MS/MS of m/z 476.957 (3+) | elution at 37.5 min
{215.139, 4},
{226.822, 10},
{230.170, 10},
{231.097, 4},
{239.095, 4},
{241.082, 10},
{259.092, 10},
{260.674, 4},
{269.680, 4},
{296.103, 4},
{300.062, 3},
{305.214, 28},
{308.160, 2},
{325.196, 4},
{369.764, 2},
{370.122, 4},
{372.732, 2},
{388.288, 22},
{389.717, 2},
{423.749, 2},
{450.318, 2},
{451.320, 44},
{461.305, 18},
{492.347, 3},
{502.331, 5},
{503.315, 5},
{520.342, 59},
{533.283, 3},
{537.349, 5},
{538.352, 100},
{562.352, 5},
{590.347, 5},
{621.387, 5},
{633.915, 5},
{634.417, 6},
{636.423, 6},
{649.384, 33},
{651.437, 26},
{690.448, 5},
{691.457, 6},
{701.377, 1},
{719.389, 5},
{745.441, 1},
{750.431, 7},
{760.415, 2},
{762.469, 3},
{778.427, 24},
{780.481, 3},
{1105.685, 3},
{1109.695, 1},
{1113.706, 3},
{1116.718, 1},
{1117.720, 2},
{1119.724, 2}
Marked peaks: 451.320 (y1); 538.352 (y2); 269.680 (y2^2+); 651.437 (y3); 780.481 (y4); 520.342 (b2); 260.674 (b2^2+); 649.384 (b3); 325.196 (b3^2+); 778.427 (b4); 389.717 (b4^2+); 762.469 (y4-H2O); 502.331 (b2-H2O); 503.315 (b2-NH3); 760.415 (b4-H2O); 492.347 (a2); 621.387 (a3); 750.431 (a4); 231.097 (internal EE-CO); 241.082 (internal EE-H2O); 259.092 (internal EE); 562.352 (internal K[TMTpro]E); 305.214 (cleaved tag)
Assignment: SK[TMTpro]EELSK[TMTpro] (95%)
Mods: a TMTpro tag on K2 and a TMTpro tag on K7 | Elemental formula: C50[13C]14H111N11[15N]4O20 | Calculated mass: 1427.8481 Da | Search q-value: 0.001 | Neutral mass: 1427.849 Da

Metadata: For digestion, trypsin was used. Instrument for these spectra: Orbitrap Fusion Lumos.